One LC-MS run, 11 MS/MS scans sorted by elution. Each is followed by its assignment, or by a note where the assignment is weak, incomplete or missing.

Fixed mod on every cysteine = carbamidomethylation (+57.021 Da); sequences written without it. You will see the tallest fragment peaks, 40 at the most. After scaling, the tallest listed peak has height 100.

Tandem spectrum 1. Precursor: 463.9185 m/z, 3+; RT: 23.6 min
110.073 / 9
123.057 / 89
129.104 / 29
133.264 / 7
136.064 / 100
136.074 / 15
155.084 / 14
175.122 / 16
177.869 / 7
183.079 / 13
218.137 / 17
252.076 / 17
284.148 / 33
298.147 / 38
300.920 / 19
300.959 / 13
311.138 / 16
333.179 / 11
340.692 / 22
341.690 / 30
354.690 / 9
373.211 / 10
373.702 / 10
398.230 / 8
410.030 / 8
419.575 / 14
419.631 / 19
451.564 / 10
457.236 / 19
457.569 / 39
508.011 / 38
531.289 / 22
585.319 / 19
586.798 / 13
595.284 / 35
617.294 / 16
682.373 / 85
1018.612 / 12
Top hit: GRPM[+15.9949]HLPNAQPR
Reliability: high, 90%
Peak identities:
110.073 imm(H)
175.122 y1
298.147 b5++
333.179 y6-NH3++
341.690 y6++
354.690 b6++
398.230 y7++
531.289 b5-CH4SO
585.319 y5
595.284 b5
682.373 y6

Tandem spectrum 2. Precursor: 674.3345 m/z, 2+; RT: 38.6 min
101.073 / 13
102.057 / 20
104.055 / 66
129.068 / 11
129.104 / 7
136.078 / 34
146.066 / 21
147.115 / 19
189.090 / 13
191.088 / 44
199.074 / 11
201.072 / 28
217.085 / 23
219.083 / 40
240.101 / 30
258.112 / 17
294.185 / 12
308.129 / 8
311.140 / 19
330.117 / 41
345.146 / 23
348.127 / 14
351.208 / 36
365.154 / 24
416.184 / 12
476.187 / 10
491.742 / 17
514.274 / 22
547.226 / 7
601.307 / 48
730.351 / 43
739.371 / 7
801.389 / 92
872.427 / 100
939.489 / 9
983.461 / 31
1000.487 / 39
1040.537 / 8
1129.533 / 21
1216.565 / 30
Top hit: SGYTSIDTAAAYK
Reliability: high, 90%
Peak identities:
129.104 y1-H2O
136.078 imm(Y)
147.115 y1
308.129 b3
739.371 y7
939.489 y9
1040.537 y10
Apparently also in the isolation window: MSEQAAESYGFK (2+, m/z 674.31): b2 219.083, y2 294.185, b3 348.127, y3 351.208, b4 476.187, y4 514.274, b5 547.226, y5 601.307, y6 730.351, y7 801.389, y8 872.427, y9 1000.487, y10 1129.533, y11 1216.565

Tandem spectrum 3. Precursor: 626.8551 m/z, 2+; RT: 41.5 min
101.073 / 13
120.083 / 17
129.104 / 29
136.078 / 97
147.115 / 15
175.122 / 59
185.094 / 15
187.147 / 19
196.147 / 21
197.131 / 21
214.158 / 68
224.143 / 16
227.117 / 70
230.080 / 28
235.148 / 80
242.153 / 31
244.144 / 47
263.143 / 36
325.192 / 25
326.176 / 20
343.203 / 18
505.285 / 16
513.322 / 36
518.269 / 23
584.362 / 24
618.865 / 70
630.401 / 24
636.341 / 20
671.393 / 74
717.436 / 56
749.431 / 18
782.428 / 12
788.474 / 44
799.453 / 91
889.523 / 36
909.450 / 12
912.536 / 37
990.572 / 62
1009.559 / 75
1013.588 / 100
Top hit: VYTTASGTLALR
Reliability: very high, 99%
Peak identities:
136.078 imm(Y)
175.122 y1
235.148 a2
263.143 b2
343.203 int(GTLA)
518.269 b5-H2O
630.401 y6
717.436 y7
788.474 y8
889.523 y9
990.572 y10

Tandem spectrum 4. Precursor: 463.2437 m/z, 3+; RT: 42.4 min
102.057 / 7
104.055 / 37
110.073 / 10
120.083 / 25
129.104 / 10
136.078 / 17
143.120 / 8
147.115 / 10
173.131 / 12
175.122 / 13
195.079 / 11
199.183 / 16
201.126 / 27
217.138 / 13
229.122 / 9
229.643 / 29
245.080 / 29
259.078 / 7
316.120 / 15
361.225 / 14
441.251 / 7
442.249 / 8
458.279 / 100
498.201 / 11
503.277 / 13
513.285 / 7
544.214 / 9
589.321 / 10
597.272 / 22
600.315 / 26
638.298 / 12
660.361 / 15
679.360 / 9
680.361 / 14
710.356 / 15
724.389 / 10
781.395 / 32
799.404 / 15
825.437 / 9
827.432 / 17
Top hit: EM[+15.9949]GIDLLSASAHK
Reliability: high, 90%
Peak identities:
102.057 a1
104.055 imm(M)
110.073 imm(H)
147.115 y1
259.078 b2-H2O
442.249 y4
513.285 y5
544.214 b5-H2O
600.315 y6
724.389 b7-CH4SO

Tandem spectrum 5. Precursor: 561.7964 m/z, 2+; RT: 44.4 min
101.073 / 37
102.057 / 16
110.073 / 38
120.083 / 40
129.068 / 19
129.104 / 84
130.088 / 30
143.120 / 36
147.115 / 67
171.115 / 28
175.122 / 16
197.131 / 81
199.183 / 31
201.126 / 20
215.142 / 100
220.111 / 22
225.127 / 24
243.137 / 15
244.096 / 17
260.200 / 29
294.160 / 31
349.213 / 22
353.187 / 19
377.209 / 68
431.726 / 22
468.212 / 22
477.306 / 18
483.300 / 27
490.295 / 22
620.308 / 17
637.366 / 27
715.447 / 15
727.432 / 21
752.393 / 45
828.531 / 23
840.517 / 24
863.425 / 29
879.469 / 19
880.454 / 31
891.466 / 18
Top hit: EIQDFITEK
Reliability: very high, 99%
Peak identities:
101.073 imm(Q)
102.057 a1
120.083 imm(F)
129.104 y1-H2O
130.088 y1-NH3
147.115 y1
215.142 a2
225.127 b2-H2O
243.137 b2
244.096 int(QD)
353.187 b3-H2O
377.209 y3
431.726 y7-H2O++
468.212 b4-H2O
490.295 y4
637.366 y5
752.393 y6
863.425 y7-NH3
880.454 y7

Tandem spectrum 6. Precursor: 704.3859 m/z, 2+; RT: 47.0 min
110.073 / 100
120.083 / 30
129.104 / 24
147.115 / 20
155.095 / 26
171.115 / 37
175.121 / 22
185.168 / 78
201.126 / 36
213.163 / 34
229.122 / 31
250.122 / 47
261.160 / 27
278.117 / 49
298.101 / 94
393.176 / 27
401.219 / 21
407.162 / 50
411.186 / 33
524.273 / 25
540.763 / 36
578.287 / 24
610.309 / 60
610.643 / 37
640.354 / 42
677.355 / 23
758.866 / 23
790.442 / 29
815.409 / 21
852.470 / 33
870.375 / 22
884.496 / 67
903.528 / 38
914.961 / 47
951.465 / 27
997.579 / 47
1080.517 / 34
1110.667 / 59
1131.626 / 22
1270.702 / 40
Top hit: HCLIGLEALPER
Reliability: very high, 99%
Peak identities:
110.073 imm(H)
175.121 y1
298.101 b2
393.176 b3-H2O
401.219 y3
411.186 b3
524.273 b4
884.496 y8
997.579 y9
1110.667 y10
1270.702 y11

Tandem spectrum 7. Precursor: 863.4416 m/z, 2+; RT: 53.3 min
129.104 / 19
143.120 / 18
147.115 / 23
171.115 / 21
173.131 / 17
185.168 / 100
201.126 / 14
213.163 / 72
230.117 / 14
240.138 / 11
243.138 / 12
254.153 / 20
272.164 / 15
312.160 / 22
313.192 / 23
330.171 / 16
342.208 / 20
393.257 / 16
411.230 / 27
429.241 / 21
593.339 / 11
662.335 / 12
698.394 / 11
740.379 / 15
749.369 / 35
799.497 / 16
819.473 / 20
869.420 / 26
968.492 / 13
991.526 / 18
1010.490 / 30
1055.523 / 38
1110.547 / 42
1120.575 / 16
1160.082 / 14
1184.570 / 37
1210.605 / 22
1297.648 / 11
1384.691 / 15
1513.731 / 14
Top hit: VIESLESVEM[+15.9949]AEFVK
Reliability: high, 90%
Peak identities:
129.104 y1-H2O
147.115 y1
173.131 int(SL-CO)
185.168 a2
201.126 int(SL)
213.163 b2
243.138 int(IE)
312.160 int(IES-H2O)
330.171 int(IES)
342.208 b3
393.257 y3
411.230 b4-H2O
429.241 b4
593.339 y5
740.379 y6
869.420 y7
968.492 y8
991.526 y9-CH4SO
1055.523 y9
1120.575 y10-CH4SO
1184.570 y10
1297.648 y11
1384.691 y12
1513.731 y13

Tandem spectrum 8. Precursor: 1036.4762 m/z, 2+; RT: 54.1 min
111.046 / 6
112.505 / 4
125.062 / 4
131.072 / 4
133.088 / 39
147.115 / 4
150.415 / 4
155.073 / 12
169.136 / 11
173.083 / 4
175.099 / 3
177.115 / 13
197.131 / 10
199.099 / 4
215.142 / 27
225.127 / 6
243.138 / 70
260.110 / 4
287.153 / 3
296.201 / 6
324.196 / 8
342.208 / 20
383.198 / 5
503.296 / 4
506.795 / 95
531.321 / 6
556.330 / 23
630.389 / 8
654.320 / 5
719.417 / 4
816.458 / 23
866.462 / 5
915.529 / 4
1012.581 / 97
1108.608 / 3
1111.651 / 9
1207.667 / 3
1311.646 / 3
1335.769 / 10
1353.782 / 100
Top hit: MQEDWAAM[+15.9949]NLYEAVQEK
Reliability: low, 60%
Peak identities:
147.115 y1
260.110 b2
1311.646 y11

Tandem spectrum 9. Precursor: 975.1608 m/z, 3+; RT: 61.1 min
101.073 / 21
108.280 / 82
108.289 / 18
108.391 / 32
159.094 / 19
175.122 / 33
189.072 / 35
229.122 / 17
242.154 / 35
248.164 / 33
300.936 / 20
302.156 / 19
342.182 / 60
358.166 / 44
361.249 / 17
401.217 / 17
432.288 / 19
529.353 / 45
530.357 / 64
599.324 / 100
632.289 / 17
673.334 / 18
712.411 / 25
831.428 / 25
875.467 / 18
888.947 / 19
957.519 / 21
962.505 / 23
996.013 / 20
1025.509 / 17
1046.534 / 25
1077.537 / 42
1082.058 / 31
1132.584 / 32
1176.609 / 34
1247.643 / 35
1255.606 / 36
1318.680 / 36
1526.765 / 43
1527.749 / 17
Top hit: MGLNGWTATTIDGGLSCQFEHTLAITK isolated at M+1
Reliability: high, 90%
Peak identities:
101.073 imm(Q)
159.094 imm(W)
189.072 b2
248.164 y2
302.156 b3
342.182 int(GLNG)
361.249 y3
432.288 y4
831.428 y15++
888.947 y16++
996.013 y18++
1046.534 y19++
1082.058 y20++
1132.584 y21++

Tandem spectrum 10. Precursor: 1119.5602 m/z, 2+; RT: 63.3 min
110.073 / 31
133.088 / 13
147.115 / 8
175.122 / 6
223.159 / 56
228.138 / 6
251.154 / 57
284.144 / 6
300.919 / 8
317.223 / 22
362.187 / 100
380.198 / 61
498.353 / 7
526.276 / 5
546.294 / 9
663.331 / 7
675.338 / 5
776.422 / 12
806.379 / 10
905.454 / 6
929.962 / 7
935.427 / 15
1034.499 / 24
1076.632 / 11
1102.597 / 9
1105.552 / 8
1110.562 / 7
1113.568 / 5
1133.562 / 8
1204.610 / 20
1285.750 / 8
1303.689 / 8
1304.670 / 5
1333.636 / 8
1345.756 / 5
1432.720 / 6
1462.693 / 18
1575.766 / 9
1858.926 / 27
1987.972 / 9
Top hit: HIEPWIEEAVVEMENDGIK
Reliability: very high, 99%
Peak identities:
110.073 imm(H)
147.115 y1
223.159 a2
251.154 b2
284.144 int(PW)
317.223 y3
362.187 b3-H2O
380.198 b3
526.276 int(IEPW)
546.294 y5
663.331 b5
675.338 y6
776.422 b6
806.379 y7
905.454 b7
929.962 y16++
935.427 y8
1034.499 b8
1105.552 b9
1110.562 precursor-H2O++
1133.562 y10
1204.610 b10
1303.689 b11
1333.636 y12
1432.720 b12
1462.693 y13
1575.766 y14
1858.926 y16
1987.972 y17

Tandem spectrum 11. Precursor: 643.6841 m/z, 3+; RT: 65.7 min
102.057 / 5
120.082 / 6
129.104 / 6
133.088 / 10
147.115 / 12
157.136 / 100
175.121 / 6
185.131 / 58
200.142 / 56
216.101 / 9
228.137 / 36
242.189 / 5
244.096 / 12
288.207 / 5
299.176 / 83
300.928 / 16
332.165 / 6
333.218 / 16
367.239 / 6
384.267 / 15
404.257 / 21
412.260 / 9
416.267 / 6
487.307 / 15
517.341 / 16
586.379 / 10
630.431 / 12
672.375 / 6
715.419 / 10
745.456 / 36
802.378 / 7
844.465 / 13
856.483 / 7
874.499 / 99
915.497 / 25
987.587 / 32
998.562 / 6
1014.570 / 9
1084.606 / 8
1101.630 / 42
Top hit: NEPAYVQLVAEEVAQLR
Reliability: high, 90%
Peak identities:
102.057 imm(E)
175.121 y1
216.101 a2
244.096 b2
288.207 y2
416.267 y3
487.307 y4
586.379 y5
715.419 y6
802.378 b7
844.465 y7
915.497 y8
1014.570 y9
Apparently also in the isolation window: ALNIEDIIASVK (2+, m/z 643.38): y1 147.115, b2 185.131, b3 299.176, y3 333.218, y4 404.257, b4 412.260, y5 517.341, y6 630.431, y7 745.456, y8 874.499, y9 987.587, y10 1101.630

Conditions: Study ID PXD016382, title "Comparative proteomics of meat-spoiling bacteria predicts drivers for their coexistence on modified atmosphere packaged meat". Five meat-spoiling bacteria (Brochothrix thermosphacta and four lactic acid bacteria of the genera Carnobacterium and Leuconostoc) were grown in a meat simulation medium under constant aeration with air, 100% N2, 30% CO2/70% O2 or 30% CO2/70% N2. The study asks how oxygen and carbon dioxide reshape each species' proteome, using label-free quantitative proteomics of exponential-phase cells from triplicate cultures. Recorded for this sample: material: bacterial cells; medium: meat simulation medium; time: exponential growth phase. The digesting enzyme was trypsin. Instrument: Q Exactive HF-X, HCD.